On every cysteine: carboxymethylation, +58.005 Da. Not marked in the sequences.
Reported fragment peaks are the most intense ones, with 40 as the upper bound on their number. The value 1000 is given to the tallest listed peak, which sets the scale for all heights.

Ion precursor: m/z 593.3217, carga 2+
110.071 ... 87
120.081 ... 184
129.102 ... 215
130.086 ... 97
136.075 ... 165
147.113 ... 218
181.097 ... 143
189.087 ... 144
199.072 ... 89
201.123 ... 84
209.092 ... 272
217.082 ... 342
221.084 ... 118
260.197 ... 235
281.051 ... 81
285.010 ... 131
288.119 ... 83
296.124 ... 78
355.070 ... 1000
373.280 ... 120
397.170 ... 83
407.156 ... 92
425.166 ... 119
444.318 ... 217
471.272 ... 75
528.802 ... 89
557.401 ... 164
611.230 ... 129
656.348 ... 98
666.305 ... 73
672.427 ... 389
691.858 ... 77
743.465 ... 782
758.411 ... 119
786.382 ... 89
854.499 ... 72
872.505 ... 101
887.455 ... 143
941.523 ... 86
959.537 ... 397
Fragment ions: 147.113 [y1 +K] | 260.197 [y2 +L] | 373.280 [y3 +L] | 444.318 [y4 +A] | 557.401 [y5 +I] | 672.427 [y6 +D] | 743.465 [y7 +A] | 872.505 [y8 +E] | 959.537 [y9 +S] | 528.802 [y10++ +P] | 129.102 [y1-H2O] | 130.086 [y1-NH3] | 854.499 [y8-H2O] | 941.523 [y9-H2O] | 471.272 [y9-H2O++] | 209.092 [b2-H2O] | 296.124 [b3-H2O] | 425.166 [b4-H2O] | 611.230 [b6-H2O] | 189.087 [internal-SE-CO] | 199.072 [internal-SE-H2O] | 217.082 [internal-SE] | 288.119 [internal-SEA]
First choice: EPSEADIALLK
Estimated confidence: very high, 99%
Alternatives: none
Elemental formula: C52H88N12O19
Monoisotopic mass: 1184.6289 Da
Bonds covered: 10 of 10
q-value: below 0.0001
Precursor neutral mass: 1184.629 Da
Stretches of unproven order: none

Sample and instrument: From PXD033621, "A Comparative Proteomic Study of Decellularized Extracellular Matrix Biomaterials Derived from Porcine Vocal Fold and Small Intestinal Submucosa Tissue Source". The sample was prepared from Sus scrofa. Conditions of this sample: material: vocal fold; treatment: native (not decellularized). Peptides were generated by digestion with trypsin. The mass spectrometer used for acquisition was Orbitrap Fusion.